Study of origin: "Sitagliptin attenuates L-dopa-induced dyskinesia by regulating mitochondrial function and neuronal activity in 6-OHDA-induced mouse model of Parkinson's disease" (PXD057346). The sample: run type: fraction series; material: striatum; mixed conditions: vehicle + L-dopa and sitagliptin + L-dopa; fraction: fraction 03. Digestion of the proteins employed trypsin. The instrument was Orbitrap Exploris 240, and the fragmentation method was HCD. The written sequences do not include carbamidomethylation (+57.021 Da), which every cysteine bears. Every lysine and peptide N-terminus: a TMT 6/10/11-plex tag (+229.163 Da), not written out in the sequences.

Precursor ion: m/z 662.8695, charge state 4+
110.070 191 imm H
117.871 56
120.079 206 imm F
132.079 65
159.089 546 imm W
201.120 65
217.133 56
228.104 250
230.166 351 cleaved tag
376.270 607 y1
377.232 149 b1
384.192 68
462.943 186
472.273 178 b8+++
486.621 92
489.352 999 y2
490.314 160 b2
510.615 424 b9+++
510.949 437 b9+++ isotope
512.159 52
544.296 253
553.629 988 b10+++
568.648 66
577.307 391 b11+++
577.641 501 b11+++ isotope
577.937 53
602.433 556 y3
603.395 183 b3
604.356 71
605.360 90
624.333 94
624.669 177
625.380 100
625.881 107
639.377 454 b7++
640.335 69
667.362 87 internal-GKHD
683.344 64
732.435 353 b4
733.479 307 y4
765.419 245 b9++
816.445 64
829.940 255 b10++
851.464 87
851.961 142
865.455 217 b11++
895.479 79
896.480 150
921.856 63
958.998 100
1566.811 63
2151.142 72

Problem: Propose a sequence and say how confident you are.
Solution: {"FLLEMGKHDEAWMILK": 0.99}

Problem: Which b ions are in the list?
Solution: b1, b2, b3, b4, b7, b8, b9, b10 and b11.

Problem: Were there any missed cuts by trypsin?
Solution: The count is 1, after K7.